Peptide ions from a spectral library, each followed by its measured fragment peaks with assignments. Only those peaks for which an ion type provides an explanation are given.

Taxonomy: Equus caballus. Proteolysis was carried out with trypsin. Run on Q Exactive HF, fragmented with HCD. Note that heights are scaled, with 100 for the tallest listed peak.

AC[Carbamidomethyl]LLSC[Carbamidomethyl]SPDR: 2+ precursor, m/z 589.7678
834.376;100(y(7)) 721.295;85(y(6)) 232.075;83(b(2))
947.461;65(y(8)) 345.159;28(b(3)) 175.119;23(y(1))
634.262;20(y(5)) 204.080;18(a(2)) 387.200;15(y(3))
133.043;14(imm C(cam)) 474.231;11(y(4))
Assignment confidence: very high

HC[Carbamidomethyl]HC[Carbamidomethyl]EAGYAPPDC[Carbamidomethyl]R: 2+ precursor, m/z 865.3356
335.149;100(y(2)) 644.282;76(y(5)) 298.097;72(b(2))
1086.392;49(b(9)) 1432.577;46(y(12)) 1295.511;34(y(11))
716.785;34(y(12)++) 935.400;25(y(8)) 1006.434;24(y(9))
796.799;21(y(13)++) 715.324;21(y(6)) 1395.520;20(b(12))
1135.486;16(y(10)) 1015.348;15(b(8)) 724.233;13(b(5))
795.263;12(b(6)) 856.337;10(precursor-H2O++) 175.120;10(y(1))
627.251;10(y(5)-NH3) 547.225;8(y(4)) 417.144;8(b(3)-H2O)
1058.398;8(a(9)) 270.103;7(a(2)) 987.349;7(a(8))
1183.462;6(b(10)) 458.127;6(internal-C[Carbamidomethyl]HC[Carbamidomethyl]) 595.186;5(b(4))
852.301;5(b(7)) 427.141;5(internal-HC[Carbamidomethyl]E)
Assignment confidence: very high

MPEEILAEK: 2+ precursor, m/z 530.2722
464.753;100(y(8)++) 928.497;52(y(8)) 831.446;34(y(7))
702.402;22(y(6)) 147.113;22(y(1)) 460.275;13(y(4))
469.230;12(internal-PEEI) 356.145;11(internal-PEE) 129.102;9(y(1)-H2O)
130.086;8(y(1)-NH3) 573.361;8(y(5)) 582.311;8(internal-PEEIL)
653.350;6(internal-PEEILA) 276.156;6(y(2)) 813.433;6(y(7)-H2O)
258.145;6(y(2)-H2O) 201.105;5(a(2)) 358.144;5(b(3))
455.748;4(y(8)-H2O++) 487.188;4(b(4)) 229.099;4(b(2))
372.179;3(internal-EEI)
Assignment confidence: very high

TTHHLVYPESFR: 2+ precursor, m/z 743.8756
1010.531;100(y(8)) 897.446;84(y(7)) 1147.589;74(y(9))
798.378;55(y(6)) 340.162;38(b(3)) 642.828;36(y(10)++)
574.298;32(y(9)++) 635.315;31(y(5)) 477.221;29(b(4))
590.304;25(b(5)) 449.225;18(y(7)++) 322.150;16(b(3)-H2O)
689.373;15(b(6)) 275.125;15(internal-HH) 409.220;12(y(3))
251.150;12(internal-HL) 852.436;9(b(7)) 223.155;8(internal-HL-CO)
247.130;8(internal-HH-CO) 562.310;7(a(5)) 175.120;7(y(1))
618.289;6(y(5)-NH3) 734.867;6(precursor-H2O++) 350.220;5(internal-HLV)
1284.655;4(y(10)) 572.288;4(b(5)-H2O) 388.212;3(internal-HHL)
781.357;3(y(6)-NH3) 633.822;3(y(10)-H2O++) 513.281;3(internal-HLVY)
671.360;3(b(6)-H2O) 693.351;3(y(11)++) 487.279;3(internal-HHLV)
661.376;3(a(6)) 239.115;2(internal-TH) 459.210;2(b(4)-H2O)
1130.559;2(y(9)-NH3) 824.438;2(a(7)) 538.260;2(y(4))
Assignment confidence: very high

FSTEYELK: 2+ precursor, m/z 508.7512
120.081;100(imm F) 869.426;29(y(7)) 207.113;27(a(2))
782.393;24(y(6)) 552.303;15(y(4)) 260.197;14(y(2))
681.346;10(y(5)) 147.113;8(y(1)) 235.108;8(b(2))
293.114;7(internal-EY) 129.102;6(y(1)-H2O) 136.076;5(imm Y)
231.098;5(internal-TE) 523.203;5(internal-TEYE) 851.414;4(y(7)-H2O)
371.229;4(y(3)-H2O) 389.238;3(y(3)) 130.086;3(y(1)-NH3)
217.097;3(b(2)-H2O) 422.157;3(internal-EYE) 203.102;2(internal-TE-CO)
481.194;2(internal-STEY) 213.088;2(internal-TE-H2O) 404.146;2(internal-EYE-H2O)
242.186;2(y(2)-H2O) 406.199;1(internal-YEL) 382.696;1(y(6)-H2O++)
Assignment confidence: very high

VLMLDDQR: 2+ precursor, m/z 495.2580
185.165;100(a(2)) 303.177;68(y(2)) 213.160;62(b(2))
646.315;35(y(5)) 533.231;24(y(4)) 418.205;13(y(3))
104.053;13(imm M) 777.358;12(y(6)) 175.119;10(y(1))
286.151;5(y(2)-NH3) 344.202;3(b(3)) 285.169;2(y(2)-H2O)
Assignment confidence: very high